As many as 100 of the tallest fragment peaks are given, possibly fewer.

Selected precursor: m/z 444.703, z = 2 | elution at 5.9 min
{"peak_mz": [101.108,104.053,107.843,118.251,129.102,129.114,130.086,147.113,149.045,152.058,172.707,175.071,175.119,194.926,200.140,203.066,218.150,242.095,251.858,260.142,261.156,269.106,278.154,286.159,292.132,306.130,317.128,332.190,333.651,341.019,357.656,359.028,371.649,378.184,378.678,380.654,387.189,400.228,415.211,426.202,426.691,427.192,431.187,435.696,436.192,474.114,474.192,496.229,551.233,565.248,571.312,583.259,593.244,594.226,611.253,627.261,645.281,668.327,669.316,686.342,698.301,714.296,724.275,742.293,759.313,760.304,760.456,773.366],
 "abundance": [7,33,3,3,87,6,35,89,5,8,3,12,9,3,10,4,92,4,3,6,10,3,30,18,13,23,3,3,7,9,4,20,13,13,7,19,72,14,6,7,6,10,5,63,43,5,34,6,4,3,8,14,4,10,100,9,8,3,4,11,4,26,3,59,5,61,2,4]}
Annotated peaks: y1 +K 147.113; y2 +M 278.154; y3 +H 415.211; y4 +R 571.312; y4++ 286.159; y5 +D 686.342; y6 +S 773.366; y6++ 387.189; b2 +DS 203.066; b4 +DR 474.192; b5 +H 611.253; b5++ 306.130; b6 +M 742.293; b6++ 371.649; y1-H2O 129.102; y1-NH3 130.086; y2-H2O 260.142; y5-H2O 668.327; y5-NH3 669.316; y6-H2O++ 378.184; y6-NH3++ 378.678; b5-H2O 593.244; b5-NH3 594.226; b6-H2O 724.275; a2 175.071; a5 583.259; a6 714.296; precursor-H2O++ 435.696; precursor-NH3++ 436.192; internal HM 269.106; internal SDRH 496.229; Imm-K 101.108; Imm-M 104.053; Imm-R 129.114
Possible peptides: {"DSDRHMK": "confident"}
Modified residues: none
Formula: C34H57N13O13S
Calculated mass: 887.3919 Da
Share of listed intensity explained: 70%
Bond coverage: 6 of 6
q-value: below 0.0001
Precursor neutral mass: 887.391 Da

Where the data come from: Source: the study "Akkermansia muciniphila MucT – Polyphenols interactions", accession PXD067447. This one is from Akkermansia muciniphila ATCC BAA-835. Experimental condition: strain: MucT (ATCC BAA-835); material: cells; medium: basal medium; treatment: vehicle control; time: 12 h. Digest: trypsin. Spectra were recorded on Orbitrap Exploris 480 using HCD fragmentation.